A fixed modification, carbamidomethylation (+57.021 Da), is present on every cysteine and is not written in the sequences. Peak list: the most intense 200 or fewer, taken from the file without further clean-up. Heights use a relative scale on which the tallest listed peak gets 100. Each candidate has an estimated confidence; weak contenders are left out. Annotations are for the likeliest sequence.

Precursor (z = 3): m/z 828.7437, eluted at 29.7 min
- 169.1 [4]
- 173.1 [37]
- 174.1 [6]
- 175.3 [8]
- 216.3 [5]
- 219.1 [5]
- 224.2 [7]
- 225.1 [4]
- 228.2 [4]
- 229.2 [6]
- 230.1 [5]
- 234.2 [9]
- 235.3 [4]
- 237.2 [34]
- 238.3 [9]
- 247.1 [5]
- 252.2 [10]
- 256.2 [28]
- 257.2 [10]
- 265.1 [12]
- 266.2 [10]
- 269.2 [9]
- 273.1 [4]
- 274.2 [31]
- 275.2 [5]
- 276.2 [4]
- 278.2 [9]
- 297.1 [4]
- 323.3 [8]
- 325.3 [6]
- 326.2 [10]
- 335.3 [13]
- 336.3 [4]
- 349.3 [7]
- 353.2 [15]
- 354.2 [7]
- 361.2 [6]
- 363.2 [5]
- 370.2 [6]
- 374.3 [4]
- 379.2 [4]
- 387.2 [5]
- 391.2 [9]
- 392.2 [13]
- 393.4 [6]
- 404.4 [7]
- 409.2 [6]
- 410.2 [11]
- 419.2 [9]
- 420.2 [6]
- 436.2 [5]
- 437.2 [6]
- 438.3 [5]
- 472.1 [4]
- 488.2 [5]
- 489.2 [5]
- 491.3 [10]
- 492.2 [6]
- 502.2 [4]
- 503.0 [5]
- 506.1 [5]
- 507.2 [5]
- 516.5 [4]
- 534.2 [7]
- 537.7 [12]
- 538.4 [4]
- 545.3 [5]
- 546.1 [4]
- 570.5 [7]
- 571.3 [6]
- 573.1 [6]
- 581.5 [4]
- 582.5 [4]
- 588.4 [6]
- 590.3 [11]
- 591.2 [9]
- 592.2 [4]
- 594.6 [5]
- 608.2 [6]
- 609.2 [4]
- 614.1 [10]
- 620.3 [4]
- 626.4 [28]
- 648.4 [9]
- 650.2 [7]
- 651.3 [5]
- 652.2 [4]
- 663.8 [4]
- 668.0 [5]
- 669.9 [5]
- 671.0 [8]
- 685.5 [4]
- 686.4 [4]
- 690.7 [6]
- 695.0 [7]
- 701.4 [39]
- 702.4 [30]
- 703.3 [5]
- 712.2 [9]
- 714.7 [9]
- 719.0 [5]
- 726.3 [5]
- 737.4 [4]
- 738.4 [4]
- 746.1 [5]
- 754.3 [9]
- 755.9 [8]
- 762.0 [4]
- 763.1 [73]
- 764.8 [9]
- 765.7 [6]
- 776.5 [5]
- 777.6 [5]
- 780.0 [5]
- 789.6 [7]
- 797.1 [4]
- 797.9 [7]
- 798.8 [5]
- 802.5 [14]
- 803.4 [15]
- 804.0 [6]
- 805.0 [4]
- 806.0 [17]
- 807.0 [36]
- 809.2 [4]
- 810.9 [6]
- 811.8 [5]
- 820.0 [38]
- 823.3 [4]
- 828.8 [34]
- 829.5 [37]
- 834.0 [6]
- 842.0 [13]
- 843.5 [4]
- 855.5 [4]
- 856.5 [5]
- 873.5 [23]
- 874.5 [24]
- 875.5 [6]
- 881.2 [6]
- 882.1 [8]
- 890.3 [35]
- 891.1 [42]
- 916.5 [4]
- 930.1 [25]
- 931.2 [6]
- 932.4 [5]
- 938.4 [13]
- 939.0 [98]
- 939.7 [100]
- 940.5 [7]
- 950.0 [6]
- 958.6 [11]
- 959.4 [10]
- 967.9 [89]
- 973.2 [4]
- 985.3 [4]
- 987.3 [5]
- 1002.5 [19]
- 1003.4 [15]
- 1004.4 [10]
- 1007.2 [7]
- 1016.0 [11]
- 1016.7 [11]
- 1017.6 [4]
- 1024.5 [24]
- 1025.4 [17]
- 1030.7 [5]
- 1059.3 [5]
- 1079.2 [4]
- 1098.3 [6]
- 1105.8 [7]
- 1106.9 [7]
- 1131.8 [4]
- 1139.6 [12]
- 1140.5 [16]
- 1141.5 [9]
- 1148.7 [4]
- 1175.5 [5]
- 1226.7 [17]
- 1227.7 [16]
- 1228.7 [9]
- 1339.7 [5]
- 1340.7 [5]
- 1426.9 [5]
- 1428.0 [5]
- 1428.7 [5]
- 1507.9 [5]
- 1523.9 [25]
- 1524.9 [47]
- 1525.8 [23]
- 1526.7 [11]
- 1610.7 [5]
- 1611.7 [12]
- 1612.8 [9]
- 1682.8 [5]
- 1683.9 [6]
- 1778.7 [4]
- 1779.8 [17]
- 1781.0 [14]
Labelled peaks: no ion series assigned
Rank 1: no confident match
Neutral mass: 2483.209 Da

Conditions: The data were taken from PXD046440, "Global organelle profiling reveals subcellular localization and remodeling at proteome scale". Species listed for the study: Homo sapiens and Human coronavirus OC43. Sample conditions: strain: HEK293; material: cells. Enzyme used for proteolysis: trypsin. Instrument and fragmentation method: Orbitrap Fusion Lumos, HCD. Fragment m/z values are accurate only to about 0.5.